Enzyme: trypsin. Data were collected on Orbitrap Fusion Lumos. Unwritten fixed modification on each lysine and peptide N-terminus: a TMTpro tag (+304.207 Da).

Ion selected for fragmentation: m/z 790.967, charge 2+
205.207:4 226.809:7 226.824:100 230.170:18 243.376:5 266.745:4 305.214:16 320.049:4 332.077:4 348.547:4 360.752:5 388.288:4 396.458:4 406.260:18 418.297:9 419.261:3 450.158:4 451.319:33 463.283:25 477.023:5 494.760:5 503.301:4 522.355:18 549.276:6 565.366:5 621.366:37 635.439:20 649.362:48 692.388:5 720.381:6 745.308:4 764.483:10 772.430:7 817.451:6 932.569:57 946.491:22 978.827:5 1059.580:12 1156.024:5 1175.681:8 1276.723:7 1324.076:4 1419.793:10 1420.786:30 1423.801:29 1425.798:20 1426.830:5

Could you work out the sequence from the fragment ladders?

The precursor m/z of 790.967 at charge 2+ translates to a neutral mass of 1579.919 Da.

y series, C-terminal residue first, counted from water plus a proton (19.018):
y1 451.319: +432.301 = K(+304.21)
y2 522.355: +71.036 = A
y3 635.439: +113.084 = L/I
y4 764.483: +129.044 = E
y6 932.569: +168.086 = a gap that fits A + P (order open)
y8 1175.681: +243.112 = a gap that fits G + W (order open)
From the final y ion to the full peptide (MH+): 405.25 = T with the terminal +304.21

With a proton (1.007) as the starting point, the b ladder from the N-terminus reads:
b1 406.260: +405.253 = T with the terminal +304.21
b2 463.283: +57.023 = G
b3 649.362: +186.079 = W
b5 817.451: +168.089 = a gap that fits A + P (order open)
b6 946.491: +129.040 = E
b7 1059.580: +113.089 = L/I
Taking water and the last b ion from MH+ leaves 503.34 = a gap that fits A + K(+304.21) (order open)

Sequence with mass gaps: TGW[168.089 Da]ELAK. L = Leu or Ile.

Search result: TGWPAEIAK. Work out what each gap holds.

Gap 168.089 -> PA (168.090)
Its calculated mass is 1579.922 Da, and the precursor gives 1579.919.

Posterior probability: 99%
Explained peaks:
m/z 305.214: tag ion
m/z 406.260: b(1)
m/z 451.319: y(1)
m/z 463.283: b(2)
m/z 522.355: y(2)
m/z 621.366: a(3)
m/z 635.439: y(3)
m/z 649.362: b(3)
m/z 764.483: y(4)
m/z 817.451: b(5)
m/z 932.569: y(6)
m/z 946.491: b(6)
m/z 1059.580: b(7)
m/z 1175.681: y(8)